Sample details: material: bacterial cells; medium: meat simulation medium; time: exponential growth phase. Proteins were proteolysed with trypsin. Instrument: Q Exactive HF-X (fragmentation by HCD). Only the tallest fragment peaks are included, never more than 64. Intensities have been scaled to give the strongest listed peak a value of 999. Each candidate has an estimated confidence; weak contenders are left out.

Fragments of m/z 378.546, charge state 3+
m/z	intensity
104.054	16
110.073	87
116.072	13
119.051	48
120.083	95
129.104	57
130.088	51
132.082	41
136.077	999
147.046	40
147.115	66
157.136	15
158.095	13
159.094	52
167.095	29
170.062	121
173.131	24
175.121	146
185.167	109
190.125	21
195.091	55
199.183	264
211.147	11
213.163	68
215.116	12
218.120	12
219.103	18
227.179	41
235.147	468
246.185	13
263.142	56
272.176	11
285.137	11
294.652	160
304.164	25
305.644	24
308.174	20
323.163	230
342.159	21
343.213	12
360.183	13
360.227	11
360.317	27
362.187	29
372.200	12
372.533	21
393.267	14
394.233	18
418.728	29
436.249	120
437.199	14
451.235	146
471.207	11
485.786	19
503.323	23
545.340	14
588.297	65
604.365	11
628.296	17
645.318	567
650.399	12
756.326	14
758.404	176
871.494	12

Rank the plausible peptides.
YVLIGHFER
Confidence: 0.99

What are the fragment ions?
175.121 -> y1; 304.164 -> y2; 451.235 -> y3; 588.297 -> y4; 294.652 -> y4^2; 645.318 -> y5; 323.163 -> y5^2; 758.404 -> y6; 871.494 -> y7; 436.249 -> y7^2; 485.786 -> y8^2; 263.142 -> b2; 158.095 -> y1-NH3; 628.296 -> y5-NH3; 235.147 -> a2; 167.095 -> GH-CO internal; 185.167 -> VL-CO internal; 195.091 -> GH internal; 199.183 -> LI-CO internal; 213.163 -> VL internal; 227.179 -> LI internal; 285.137 -> HF internal; 308.174 -> IGH internal; 342.159 -> GHF internal; 471.207 -> GHFE internal; 110.073 -> immonium H; 120.083 -> immonium F; 136.077 -> immonium Y

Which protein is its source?
Triosephosphate isomerase (tpiA, A0AB35G0L4, Leuconostoc gelidum), residues 97 to 105; it is shared, with other genes numbering 1.

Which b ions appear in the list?
b2.

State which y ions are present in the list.
y1, y2, y3, y4, y5, y6, y7 and y8.

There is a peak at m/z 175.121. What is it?
That's y1 at m/z 175.121, in other words the last residue (R), charge 1+.